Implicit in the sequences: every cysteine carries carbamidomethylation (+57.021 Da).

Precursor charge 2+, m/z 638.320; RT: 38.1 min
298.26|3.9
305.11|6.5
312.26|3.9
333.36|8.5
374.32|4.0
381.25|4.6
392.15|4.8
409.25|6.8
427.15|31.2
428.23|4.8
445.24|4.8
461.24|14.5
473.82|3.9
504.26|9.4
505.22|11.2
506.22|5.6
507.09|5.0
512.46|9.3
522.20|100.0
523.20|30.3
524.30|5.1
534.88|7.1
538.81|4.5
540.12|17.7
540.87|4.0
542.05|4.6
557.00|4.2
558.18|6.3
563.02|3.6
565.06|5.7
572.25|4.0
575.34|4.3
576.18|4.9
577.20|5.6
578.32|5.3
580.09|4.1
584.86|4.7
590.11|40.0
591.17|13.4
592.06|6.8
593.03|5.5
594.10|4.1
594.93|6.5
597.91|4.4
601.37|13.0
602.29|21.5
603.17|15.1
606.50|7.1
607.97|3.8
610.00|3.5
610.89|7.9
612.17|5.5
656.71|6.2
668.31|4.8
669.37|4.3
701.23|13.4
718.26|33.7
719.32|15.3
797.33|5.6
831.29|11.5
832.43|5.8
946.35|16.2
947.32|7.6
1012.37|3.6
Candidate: ESLDLQEQSVK
Reliability: 99%
Other possibilities: nothing close
Bond coverage: 6 of 10 | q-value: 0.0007 | Protein's organism: Pseudomonas putida
Interpreted peaks: 333.36 y3; 427.15 b4-H2O; 428.23 b4-H2O 13C; 445.24 b4; 461.24 y4; 540.12 b5-H2O; 558.18 b5; 572.25 y5-H2O; 590.11 y5; 591.17 y5 13C; 668.31 b6-H2O; 701.23 y6-NH3; 718.26 y6; 719.32 y6 13C; 797.33 b7-H2O; 831.29 y7; 832.43 y7 13C; 946.35 y8; 947.32 y8 13C; 1012.37 b9-H2O

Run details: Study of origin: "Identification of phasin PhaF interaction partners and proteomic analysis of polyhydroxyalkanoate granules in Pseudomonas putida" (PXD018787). Taxon: Pseudomonas putida KT2440. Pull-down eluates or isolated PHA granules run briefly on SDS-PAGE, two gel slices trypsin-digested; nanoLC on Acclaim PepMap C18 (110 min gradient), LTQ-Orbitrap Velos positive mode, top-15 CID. Recorded for this sample: strain: KT2440; material: PHA granules; medium: M63 nitrogen-limited minimal medium with 15 mM sodium octanoate; time: 24 hours; extract: glycerol gradient granule isolation. Digestion of the proteins employed trypsin. The measurements used LTQ Orbitrap Velos as the mass spectrometer and CID for fragmentation. Fragments were measured at unit resolution, so match them within 0.5 m/z.